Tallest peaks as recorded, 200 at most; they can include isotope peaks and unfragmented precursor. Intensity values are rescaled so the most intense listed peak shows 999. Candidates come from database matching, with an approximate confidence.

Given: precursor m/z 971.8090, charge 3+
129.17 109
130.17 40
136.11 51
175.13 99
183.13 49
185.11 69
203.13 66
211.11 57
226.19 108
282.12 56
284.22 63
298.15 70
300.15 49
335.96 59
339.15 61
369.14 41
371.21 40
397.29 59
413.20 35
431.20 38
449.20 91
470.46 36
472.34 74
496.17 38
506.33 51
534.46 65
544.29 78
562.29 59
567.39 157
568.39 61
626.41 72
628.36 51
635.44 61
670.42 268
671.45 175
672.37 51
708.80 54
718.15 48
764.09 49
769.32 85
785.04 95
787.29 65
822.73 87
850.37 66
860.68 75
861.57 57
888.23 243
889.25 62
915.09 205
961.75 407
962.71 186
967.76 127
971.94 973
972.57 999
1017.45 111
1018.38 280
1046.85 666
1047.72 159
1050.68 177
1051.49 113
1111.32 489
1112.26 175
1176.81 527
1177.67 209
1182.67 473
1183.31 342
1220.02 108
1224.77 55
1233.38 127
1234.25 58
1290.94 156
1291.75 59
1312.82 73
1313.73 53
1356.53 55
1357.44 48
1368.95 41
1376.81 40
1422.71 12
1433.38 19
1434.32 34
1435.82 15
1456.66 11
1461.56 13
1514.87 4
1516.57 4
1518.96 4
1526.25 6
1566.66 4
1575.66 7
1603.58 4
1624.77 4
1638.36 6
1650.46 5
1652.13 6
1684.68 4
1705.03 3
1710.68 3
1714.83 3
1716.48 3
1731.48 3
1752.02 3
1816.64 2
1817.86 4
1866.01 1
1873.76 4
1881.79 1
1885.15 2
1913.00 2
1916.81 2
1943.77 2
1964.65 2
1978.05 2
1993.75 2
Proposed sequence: TTMDLMEGIFPKDEYLLEEAQQRR [very strong]
Molecular formula: C126H201N33O42S2
Share of listed intensity explained: 34%
Bonds covered: 12 of 23
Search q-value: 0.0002
Protein's organism: Mus musculus
Residues whose order the peaks leave open: P11-D13, E14-E18, E19-R23
Fragment annotation: immonium Y at 136.11, y1 at 175.13, b2-H2O at 185.11, b2 at 203.13, b4-H2O at 431.20, b4 at 449.20, b5-H2O at 544.29, b5 at 562.29, y11^2 at 718.15, y6-H2O at 769.32, y19^3 at 785.04, y6 at 787.29, y20^3 at 822.73, y14^2 at 888.23, y15^2 at 961.75, y16^2 at 1018.38, y17^2 at 1046.85, y18^2 at 1111.32, y19^2 at 1176.81, y20^2 at 1233.38, y21^2 at 1290.94, y22^2 at 1356.53

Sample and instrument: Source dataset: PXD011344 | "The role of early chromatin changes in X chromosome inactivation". Sample organism: Mus musculus. Sample details: strain: TX1072 female embryonic stem cell line or derived clone; material: embryonic stem cell nuclear extract; extract: anti-FLAG immunoprecipitation, on-bead digest. Proteins were cut into peptides with trypsin. MS2 spectra: HCD, acquired on Orbitrap Fusion. MS2 resolution: low (0.5 m/z tolerance).